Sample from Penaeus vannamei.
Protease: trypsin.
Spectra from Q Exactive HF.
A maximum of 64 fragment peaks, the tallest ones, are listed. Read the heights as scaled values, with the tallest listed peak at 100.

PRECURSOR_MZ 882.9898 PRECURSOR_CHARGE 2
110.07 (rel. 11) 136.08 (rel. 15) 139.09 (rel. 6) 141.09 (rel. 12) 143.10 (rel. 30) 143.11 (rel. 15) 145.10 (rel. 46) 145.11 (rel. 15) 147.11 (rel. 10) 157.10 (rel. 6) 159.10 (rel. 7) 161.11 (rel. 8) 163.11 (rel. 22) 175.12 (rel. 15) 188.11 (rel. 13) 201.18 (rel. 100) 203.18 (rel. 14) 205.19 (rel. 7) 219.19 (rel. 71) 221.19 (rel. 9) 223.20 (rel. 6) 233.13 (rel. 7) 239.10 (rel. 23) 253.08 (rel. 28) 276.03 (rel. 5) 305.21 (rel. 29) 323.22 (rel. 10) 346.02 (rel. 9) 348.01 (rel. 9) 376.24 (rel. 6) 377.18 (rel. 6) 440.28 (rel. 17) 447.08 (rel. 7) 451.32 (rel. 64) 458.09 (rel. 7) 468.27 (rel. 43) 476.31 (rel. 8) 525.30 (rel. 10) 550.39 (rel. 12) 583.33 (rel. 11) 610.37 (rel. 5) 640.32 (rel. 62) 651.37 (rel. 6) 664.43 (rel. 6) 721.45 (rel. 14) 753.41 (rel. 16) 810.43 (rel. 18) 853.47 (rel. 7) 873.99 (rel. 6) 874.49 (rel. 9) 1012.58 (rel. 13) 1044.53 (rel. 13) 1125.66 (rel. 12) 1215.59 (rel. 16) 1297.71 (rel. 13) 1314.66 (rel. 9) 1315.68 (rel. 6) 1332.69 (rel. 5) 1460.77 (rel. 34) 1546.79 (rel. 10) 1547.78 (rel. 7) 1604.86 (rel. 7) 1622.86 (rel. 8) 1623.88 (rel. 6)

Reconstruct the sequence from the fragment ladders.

Neutral precursor mass: 1763.965 Da, from m/z 882.9898 at charge 2+.

Reading from the C-terminal end, the y series starts at water plus a proton (19.018):
y1 451.32: +432.30 = K(+304.21)
y2 550.39: +99.07 = V
y3 664.43: +114.04 = N
y4 721.45: +57.02 = G
y(n) 1012.58: +291.13 = perhaps Q + Y (order unknown)
y(n) 1125.66: +113.08 = L/I
y(n) 1297.71: +172.05 = perhaps D + G (order unknown)
End of the y ladder to MH+: 467.26 = Y with the terminal +304.21

b ions, from the N-terminus, starting at a proton (1.007):
b1 468.27: +467.26 = Y with the terminal +304.21
b2 525.30: +57.03 = G
b3 640.32: +115.02 = D
b4 753.41: +113.09 = L/I
b5 810.43: +57.02 = G
b7 1044.53: +234.10 = perhaps A + Y, or F + S, or H + P (order unknown)
b9 1215.59: +171.06 = perhaps G + N (order unknown)
b10 1314.66: +99.07 = V
MH+ - H2O - last b ion: 432.30 = K(+304.21)

The steps fix [iTRAQ8plex]-YGDLG<234.10>GNVK[iTRAQ8plex], where a mass stands for residues that they leave open. L stands for leucine or isoleucine, which have the same mass.

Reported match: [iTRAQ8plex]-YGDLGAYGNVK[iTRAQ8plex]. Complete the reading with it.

234.10 Da is AY, whose residues add up to 234.100.
Peptide mass: 1763.967 Da (calculated).

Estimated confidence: 99%
Peaks accounted for: y1 (451.32), y2 (550.39), y3 (664.43), y4 (721.45), y7 (1012.58), y8 (1125.66), y10 (1297.71), b1 (468.27), b2 (525.30), b3 (640.32), b4 (753.41), b5 (810.43), b7 (1044.53), b9 (1215.59), b10 (1314.66), a1 (440.28), parent-H2O²⁺ (873.99), parent-NH3²⁺ (874.49), imm Y (136.08)